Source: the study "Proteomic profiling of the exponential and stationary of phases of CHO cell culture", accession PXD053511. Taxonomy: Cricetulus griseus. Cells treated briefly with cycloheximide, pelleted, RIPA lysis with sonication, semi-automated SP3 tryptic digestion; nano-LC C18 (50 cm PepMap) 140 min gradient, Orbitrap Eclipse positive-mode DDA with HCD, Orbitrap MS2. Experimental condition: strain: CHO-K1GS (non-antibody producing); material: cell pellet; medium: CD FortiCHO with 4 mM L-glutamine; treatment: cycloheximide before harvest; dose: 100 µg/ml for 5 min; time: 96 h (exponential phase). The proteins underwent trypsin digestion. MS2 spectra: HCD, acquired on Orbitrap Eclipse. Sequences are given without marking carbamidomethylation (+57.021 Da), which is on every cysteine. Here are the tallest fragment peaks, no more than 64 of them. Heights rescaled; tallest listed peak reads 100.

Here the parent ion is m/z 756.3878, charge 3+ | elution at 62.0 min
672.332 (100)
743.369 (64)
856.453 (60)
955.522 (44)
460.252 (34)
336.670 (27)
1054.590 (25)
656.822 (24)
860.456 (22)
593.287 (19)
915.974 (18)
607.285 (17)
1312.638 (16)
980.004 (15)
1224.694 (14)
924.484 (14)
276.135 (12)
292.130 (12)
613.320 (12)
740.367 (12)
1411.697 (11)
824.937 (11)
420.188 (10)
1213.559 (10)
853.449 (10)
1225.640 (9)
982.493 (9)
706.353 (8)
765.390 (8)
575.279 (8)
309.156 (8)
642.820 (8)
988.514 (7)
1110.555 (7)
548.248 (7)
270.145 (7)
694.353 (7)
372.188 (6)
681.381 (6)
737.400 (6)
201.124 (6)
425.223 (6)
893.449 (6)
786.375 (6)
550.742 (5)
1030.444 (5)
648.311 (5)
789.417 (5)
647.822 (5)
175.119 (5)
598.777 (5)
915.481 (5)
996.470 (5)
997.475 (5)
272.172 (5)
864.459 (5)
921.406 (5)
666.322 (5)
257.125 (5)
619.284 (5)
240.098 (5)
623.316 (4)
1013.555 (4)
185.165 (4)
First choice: SGFQQAASEHGLVVIAPDTSPR
Confidence in the match: 99%
PTMs: none; Chemical formula: C98H155N29O33; Bond coverage: 17 of 21; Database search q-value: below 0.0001; Order taken from the database: S1-F3, S8-E9, T19-S20
Marked peaks: 175.119: y(1) | 272.172: y(2) | 460.252: y(4) | 575.279: y(5) | 672.332: y(6) | 336.670: y(6)²⁺ | 743.369: y(7) | 372.188: y(7)²⁺ | 856.453: y(8) | 955.522: y(9) | 1054.590: y(10) | 1224.694: y(12) | 681.381: y(13)²⁺ | 789.417: y(15)²⁺ | 824.937: y(16)²⁺ | 860.456: y(17)²⁺ | 924.484: y(18)²⁺ | 988.514: y(19)²⁺ | 292.130: b(3) | 420.188: b(4) | 548.248: b(5) | 619.284: b(6) | 550.742: b(11)²⁺ | 1213.559: b(12) | 607.285: b(12)²⁺ | 1312.638: b(13) | 656.822: b(13)²⁺ | 1411.697: b(14) | 706.353: b(14)²⁺ | 915.481: y(18)-H2O²⁺ | 915.974: y(18)-NH3²⁺ | 980.004: y(19)-NH3²⁺ | 598.777: b(12)-NH3²⁺ | 648.311: b(13)-NH3²⁺ | 257.125: int QQ | 276.135: int FQ